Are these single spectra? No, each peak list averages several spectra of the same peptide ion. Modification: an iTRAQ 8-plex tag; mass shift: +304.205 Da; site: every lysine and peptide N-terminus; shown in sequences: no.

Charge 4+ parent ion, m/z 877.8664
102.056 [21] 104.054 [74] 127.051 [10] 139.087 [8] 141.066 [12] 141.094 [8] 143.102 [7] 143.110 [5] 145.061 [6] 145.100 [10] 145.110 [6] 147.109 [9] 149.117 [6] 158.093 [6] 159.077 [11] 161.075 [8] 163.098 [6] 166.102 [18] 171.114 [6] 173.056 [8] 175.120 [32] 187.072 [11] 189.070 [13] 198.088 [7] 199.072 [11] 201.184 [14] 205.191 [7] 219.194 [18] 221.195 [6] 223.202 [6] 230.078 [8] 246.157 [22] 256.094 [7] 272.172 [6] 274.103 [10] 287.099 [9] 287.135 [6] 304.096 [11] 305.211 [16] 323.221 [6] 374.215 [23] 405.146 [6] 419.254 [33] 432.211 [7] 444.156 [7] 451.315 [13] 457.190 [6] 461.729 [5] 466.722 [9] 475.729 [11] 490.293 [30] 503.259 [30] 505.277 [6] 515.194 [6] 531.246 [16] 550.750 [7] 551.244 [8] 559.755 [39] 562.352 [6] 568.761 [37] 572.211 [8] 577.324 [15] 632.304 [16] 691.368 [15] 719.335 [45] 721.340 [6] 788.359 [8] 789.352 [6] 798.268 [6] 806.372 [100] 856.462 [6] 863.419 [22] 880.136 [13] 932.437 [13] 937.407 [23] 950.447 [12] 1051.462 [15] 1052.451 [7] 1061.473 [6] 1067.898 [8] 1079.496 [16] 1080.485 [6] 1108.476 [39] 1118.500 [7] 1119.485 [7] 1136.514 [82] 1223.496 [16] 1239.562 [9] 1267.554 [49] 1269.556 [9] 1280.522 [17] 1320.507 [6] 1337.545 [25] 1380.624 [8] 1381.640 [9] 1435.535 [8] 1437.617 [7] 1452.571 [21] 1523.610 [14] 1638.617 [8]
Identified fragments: 102.06 [Imm-E] | 104.05 [Imm-M] | 127.05 [int. GS-H2O] | 141.07 [int. AS-H2O] | 145.06 [int. GS] | 158.09 [y1-NH3] | 159.08 [int. AS] | 161.08 [int. GM-CO] | 171.11 [int. LG] | 173.06 [int. DG] | 175.12 [y1] | 187.07 [int. EG] | 189.07 [int. GM] | 230.08 [int. ND] | 246.16 [y2] | 256.09 [int. GSE-H2O] | 274.10 [int. GSE] | 287.10 [int. NDG] | 287.14 [int. GAGT] | 305.21 [intact tag] | 374.22 [y3] | 405.15 [int. SEGM] | 419.25 [b1] | 490.29 [b2] | 503.26 [y4] | 577.32 [b3] | 632.30 [y5] | 691.37 [b4] | 719.34 [y6] | 863.42 [b6] | 932.44 [b7-H2O] | 937.41 [y8] | 950.45 [b7] | 1051.46 [y9] | 1052.45 [y9 isotope] | 1061.47 [b8-H2O] | 1079.50 [b8] | 1080.49 [b8 isotope] | 1108.48 [y10] | 1118.50 [b9-H2O] | 1119.49 [b9-NH3] | 1136.51 [b9] | 1223.50 [y11] | 1239.56 [a10] | 1267.55 [b10] | 1280.52 [y12] | 1320.51 [y13-NH3] | 1337.55 [y13] | 1380.62 [b11] | 1381.64 [b11 isotope] | 1435.54 [y14-NH3] | 1452.57 [y14] | 1523.61 [y15] | 1638.62 [y16]
Peptide: NASNDGSEGMLGAGTGM[+15.9949]DAN[+0.9840]GGN[+0.9840]GNMSSEEQAR, 95%
Elemental formula: C126[13C]7H214N43[15N]O61S3
Calculated monoisotopic mass: 3507.4363 Da
Explained intensity: 64%
Cleavages seen: 25 of 32
From protein: Peptidoglycan-associated lipoprotein (pal, P0A912)
Protein positions: 27-59
Organism: Escherichia coli
Residues the ladder does not order: D5-G6, G12-M17, M26-S27

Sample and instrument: Species sampled: Escherichia coli. Fragmentation mode: HCD.